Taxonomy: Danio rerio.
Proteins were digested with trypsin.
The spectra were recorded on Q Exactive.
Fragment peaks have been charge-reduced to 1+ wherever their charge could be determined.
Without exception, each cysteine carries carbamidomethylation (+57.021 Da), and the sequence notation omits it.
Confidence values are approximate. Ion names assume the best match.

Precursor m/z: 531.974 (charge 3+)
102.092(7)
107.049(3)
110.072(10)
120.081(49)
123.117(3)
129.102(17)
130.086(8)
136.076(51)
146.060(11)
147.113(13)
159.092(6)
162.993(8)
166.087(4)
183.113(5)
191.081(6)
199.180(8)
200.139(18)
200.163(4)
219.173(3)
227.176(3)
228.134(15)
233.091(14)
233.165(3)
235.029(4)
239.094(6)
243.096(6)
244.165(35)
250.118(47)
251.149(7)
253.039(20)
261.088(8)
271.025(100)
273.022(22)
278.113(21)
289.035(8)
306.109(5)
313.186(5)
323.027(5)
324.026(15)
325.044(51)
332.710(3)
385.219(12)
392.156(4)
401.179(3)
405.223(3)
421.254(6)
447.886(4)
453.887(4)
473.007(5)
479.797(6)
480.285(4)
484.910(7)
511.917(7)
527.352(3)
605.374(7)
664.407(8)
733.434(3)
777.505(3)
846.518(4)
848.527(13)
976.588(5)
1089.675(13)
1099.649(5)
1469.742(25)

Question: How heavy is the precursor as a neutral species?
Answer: Mass (neutral) 1592.900 Da, computed as (m/z − 1.00728) × 3.

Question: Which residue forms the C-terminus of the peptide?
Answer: That is lysine (K).

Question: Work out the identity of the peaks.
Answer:
mz,ion
147.113,y1 +K
244.165,y2 +P
527.352,y5 +LGL
664.407,y6 +H
332.710,y6++
848.527,y8 +AL
976.588,y9 +Q
1089.675,y10 +L
278.113,b2 +NY
392.156,b3 +N
129.102,y1-H2O
130.086,y1-NH3
480.285,y9-NH3++
261.088,b2-NH3
250.118,a2
313.186,internal LQA
421.254,internal LHLG
110.072,Imm-H
136.076,Imm-Y

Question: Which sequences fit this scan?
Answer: {"NYNLLQALHLGLPK": "99%"}